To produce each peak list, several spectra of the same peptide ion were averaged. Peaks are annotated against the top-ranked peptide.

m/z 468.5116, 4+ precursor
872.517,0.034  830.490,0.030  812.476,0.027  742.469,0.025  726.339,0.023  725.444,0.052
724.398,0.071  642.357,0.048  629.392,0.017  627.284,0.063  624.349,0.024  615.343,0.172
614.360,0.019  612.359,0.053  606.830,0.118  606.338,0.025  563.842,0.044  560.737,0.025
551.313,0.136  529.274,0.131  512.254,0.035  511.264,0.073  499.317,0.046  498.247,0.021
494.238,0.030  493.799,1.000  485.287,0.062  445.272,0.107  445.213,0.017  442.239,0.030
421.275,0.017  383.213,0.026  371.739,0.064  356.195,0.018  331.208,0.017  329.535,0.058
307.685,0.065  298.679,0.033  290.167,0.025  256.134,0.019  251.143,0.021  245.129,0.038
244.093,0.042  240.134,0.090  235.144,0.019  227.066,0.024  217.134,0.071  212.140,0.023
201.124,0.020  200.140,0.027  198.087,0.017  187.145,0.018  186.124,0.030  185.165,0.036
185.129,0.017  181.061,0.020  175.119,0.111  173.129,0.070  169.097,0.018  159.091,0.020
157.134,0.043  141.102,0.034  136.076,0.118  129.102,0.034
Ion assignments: y1 +R = 175.119 | y6 = 742.469 | y6 2+ = 371.739 | y7 2+ +F = 445.272 | y8 2+ +P = 493.799 | y8 3+ = 329.535 | y9 2+ +D = 551.313 | y10 2+ +Q = 615.343 | b2 +AK = 200.140 | b5 +GQS[Carbamidomethyl] = 529.274 | b6 +L = 642.357 | y5-NH3 = 612.359 | y6-NH3 = 725.444 | y7-NH3 = 872.517 | y8-NH3 2+ = 485.287 | y10-H2O 2+ = 606.338 | y10-NH3 2+ = 606.830 | b3-NH3 = 240.134 | b5-H2O = 511.264 | b5-H2O 2+ = 256.134 | b6-H2O = 624.349 | a6 = 614.360 | internal AL-CO = 157.134 | internal AL = 185.129 | internal KG = 186.124 | internal PF-CO = 217.134 | internal QD = 244.093 | internal PF = 245.129
Hits:
1. AKGQS[Carbamidomethyl]LQDPFLNALRR (prob. 0.99)
Modified residues: carbamidomethylation on S5; Chemical formula: C81H135N27O24; Monoisotopic mass: 1870.0173 Da; Taxon: Escherichia coli

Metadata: The specimen is from Escherichia coli. Fragmentation mode: HCD.